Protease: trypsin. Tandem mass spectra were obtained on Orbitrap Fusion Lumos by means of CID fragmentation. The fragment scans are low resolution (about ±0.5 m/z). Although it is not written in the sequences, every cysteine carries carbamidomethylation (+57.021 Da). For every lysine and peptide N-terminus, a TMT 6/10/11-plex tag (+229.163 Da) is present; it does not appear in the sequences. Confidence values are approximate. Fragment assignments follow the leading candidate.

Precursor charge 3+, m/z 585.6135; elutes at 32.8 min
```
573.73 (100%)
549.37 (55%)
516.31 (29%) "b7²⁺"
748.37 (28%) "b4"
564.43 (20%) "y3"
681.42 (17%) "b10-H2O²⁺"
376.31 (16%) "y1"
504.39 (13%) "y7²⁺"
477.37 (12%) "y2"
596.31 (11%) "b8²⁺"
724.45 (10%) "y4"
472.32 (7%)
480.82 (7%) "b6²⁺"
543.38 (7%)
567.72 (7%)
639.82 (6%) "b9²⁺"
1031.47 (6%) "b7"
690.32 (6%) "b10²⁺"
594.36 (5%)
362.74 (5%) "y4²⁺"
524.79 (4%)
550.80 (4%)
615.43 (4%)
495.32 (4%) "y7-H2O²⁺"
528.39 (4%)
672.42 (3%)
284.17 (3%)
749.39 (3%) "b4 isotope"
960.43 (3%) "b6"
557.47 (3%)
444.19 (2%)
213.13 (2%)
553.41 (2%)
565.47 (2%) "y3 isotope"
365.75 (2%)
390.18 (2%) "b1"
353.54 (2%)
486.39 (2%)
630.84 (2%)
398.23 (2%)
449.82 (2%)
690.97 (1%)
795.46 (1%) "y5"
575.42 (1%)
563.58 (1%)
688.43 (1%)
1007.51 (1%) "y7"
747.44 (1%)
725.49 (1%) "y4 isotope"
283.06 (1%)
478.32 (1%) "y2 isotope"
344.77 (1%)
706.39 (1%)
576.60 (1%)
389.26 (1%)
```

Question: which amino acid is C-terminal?
Lysine, K.

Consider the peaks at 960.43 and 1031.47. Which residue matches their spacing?
The residue matching the gap of 71.04 is alanine (A), residue mass 71.04.

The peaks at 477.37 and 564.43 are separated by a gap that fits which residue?
Delta = 87.06; match: serine (S) (residue mass 87.03).

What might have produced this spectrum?
CPTCPDACSTK (high, 99%)